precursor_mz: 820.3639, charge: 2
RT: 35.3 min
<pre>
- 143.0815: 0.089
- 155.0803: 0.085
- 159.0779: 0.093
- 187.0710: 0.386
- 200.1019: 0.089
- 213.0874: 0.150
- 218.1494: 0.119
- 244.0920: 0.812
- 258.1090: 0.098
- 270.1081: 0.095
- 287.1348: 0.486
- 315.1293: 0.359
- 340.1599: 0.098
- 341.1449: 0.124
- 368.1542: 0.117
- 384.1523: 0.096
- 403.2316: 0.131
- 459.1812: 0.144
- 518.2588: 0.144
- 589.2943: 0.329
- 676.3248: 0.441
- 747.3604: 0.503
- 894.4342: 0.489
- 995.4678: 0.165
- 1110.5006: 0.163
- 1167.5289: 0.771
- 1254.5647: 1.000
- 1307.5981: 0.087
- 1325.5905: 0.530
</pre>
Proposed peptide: GEGAASGDTFASADNAAK 99%
PTMs: none
Calculated mass: 1638.7122 Da
Mass error: +0.7 ppm
Protein: Transketolase (F6W70_09390, A0AAD4A0F8)
Position in protein: 551-568
Observed mass: 1638.713 Da
Explained peaks:
<pre>
- 143.0815: 0.089 <int AA>
- 155.0803: 0.085 <?>
- 159.0779: 0.093 <a2>
- 187.0710: 0.386 <b2>
- 200.1019: 0.089 <int GAA>
- 213.0874: 0.150 <?>
- 218.1494: 0.119 <y2>
- 244.0920: 0.812 <b3>
- 258.1090: 0.098 <int EGA>
- 270.1081: 0.095 <?>
- 287.1348: 0.486 <a4>
- 315.1293: 0.359 <b4>
- 340.1599: 0.098 <?>
- 341.1449: 0.124 <?>
- 368.1542: 0.117 <b5-18>
- 384.1523: 0.096 <?>
- 403.2316: 0.131 <y4>
- 459.1812: 0.144 <?>
- 518.2588: 0.144 <y5>
- 589.2943: 0.329 <y6>
- 676.3248: 0.441 <y7>
- 747.3604: 0.503 <y8>
- 894.4342: 0.489 <y9>
- 995.4678: 0.165 <y10>
- 1110.5006: 0.163 <y11>
- 1167.5289: 0.771 <y12>
- 1254.5647: 1.000 <y13>
- 1307.5981: 0.087 <y14-18>
- 1325.5905: 0.530 <y14>
</pre>

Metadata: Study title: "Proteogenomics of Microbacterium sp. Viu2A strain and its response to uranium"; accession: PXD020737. The sample was sourced from Microbacterium sp. The sample: strain: Viu2A. Protein cleavage by trypsin. Instrument of acquisition: Q Exactive HF.